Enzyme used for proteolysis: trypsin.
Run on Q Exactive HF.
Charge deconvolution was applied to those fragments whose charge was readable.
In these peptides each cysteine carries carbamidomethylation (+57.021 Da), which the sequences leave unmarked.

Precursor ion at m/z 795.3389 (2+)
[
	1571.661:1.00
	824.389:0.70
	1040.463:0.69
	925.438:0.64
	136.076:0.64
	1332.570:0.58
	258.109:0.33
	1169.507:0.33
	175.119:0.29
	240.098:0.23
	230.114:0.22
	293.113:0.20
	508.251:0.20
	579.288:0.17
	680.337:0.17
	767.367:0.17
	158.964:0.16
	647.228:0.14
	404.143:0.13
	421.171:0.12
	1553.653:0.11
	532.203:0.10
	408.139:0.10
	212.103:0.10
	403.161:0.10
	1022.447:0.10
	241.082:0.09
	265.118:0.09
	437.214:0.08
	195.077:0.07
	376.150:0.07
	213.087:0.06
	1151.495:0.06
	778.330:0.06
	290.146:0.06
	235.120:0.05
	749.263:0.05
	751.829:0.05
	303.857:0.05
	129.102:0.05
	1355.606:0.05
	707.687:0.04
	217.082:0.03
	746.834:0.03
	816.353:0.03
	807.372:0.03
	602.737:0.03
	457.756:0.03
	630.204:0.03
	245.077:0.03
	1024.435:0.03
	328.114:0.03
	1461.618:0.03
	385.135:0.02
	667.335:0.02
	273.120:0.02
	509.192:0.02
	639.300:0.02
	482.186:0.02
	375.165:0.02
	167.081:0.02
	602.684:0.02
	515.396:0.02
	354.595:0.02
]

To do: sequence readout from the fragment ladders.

From precursor m/z 795.3389 and charge 2+, the neutral mass comes to 1588.663 Da.

The y ladder begins at 19.018 (water plus a proton) and is read from the C-terminus:
y1 175.119: +156.101 = R
y2 290.146: +115.027 = D
y3 437.214: +147.068 = F
y4 508.251: +71.037 = A
y5 579.288: +71.037 = A
y6 680.337: +101.049 = T
y7 767.367: +87.030 = S
y8 824.389: +57.022 = G
y9 925.438: +101.049 = T
y10 1040.463: +115.025 = D
y11 1169.507: +129.044 = E
y12 1332.570: +163.063 = Y
y13 1461.618: +129.048 = E
Subtracting the last y ion from MH+: 128.05 = Q

Stepping through the b ions from the N-terminus, beginning from a proton (1.007):
b2 258.109: +257.102 = perhaps A + W, or C(+57.02) + P, or E + Q (order unknown)
b3 421.171: +163.062 = Y

QEYEDTGSTAAFDR is the matched peptide, and its calculated mass is 1588.664 Da.

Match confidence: 0.99
Peak assignments: 136.076 = imm. Y, 175.119 = y1, 217.082 = int(DT), 230.114 = a2, 240.098 = b2-H2O, 241.082 = b2-NH3, 245.077 = int(ED), 258.109 = b2, 265.118 = int(EY-CO), 273.120 = y2-NH3, 290.146 = y2, 293.113 = int(EY), 403.161 = b3-H2O, 404.143 = b3-NH3, 408.139 = int(YED), 421.171 = b3, 437.214 = y3, 508.251 = y4, 532.203 = b4-H2O, 579.288 = y5, 647.228 = b5-H2O, 680.337 = y6, 749.263 = b6-NH3, 767.367 = y7, 824.389 = y8, 925.438 = y9, 1022.447 = y10-H2O, 1040.463 = y10, 1151.495 = y11-H2O, 1169.507 = y11, 1332.570 = y12, 1461.618 = y13